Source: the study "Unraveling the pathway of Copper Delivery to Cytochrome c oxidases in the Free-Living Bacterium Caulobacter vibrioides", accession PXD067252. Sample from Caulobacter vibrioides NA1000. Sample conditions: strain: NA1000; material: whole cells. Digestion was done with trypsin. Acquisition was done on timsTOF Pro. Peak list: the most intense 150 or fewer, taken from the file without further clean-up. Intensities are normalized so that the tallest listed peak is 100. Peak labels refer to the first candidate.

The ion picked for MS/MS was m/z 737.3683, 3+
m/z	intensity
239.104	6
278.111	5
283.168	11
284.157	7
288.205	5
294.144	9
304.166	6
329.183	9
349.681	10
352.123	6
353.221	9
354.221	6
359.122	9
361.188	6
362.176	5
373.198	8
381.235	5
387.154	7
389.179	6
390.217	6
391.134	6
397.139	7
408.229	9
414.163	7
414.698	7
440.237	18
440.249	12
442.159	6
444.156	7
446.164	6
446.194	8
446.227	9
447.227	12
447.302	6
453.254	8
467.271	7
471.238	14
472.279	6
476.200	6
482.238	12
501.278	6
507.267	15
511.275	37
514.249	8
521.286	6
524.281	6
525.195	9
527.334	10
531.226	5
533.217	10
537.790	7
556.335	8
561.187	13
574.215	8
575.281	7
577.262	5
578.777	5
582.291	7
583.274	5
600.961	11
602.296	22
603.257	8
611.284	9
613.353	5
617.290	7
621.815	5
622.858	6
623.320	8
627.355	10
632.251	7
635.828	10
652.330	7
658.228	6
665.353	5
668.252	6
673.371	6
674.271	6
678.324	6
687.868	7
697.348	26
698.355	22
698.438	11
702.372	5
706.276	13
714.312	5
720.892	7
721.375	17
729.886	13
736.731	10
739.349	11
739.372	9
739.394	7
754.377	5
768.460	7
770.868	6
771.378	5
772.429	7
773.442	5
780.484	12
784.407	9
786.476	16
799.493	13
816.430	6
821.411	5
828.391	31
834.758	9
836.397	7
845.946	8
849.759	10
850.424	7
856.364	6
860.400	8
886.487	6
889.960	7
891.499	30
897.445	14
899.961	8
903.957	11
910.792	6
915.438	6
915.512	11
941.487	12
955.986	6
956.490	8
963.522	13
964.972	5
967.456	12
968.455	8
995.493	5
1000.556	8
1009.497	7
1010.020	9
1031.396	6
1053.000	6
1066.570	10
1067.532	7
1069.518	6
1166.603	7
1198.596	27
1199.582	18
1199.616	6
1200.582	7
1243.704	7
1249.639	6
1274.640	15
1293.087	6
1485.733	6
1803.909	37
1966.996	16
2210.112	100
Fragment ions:
m/z 414.698: y6^2
m/z 440.237: y3
m/z 440.249: b8-18^2
m/z 471.238: y7^2
m/z 511.275: y4
m/z 697.348: y5
m/z 698.355: y5+i
m/z 770.868: y13^2
m/z 784.407: b7
m/z 828.391: y6
m/z 850.424: b15^2
m/z 941.487: y7
m/z 955.986: y16^2
m/z 956.490: y16^2+i
m/z 995.493: b9-17
m/z 1009.497: b18-18^2
m/z 1198.596: b11
m/z 2210.112: parent
ID: EGLLKENIDGEALMWAHQR [0.90]
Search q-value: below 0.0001; Protein match: Cobaltochelatase subunit CobT (CCNA_00708, A0A0H3C7M1); Observed mass: 2209.083 Da; Residues whose order the peaks leave open: E1-L3, L4-E6, I8-E11, H17-R19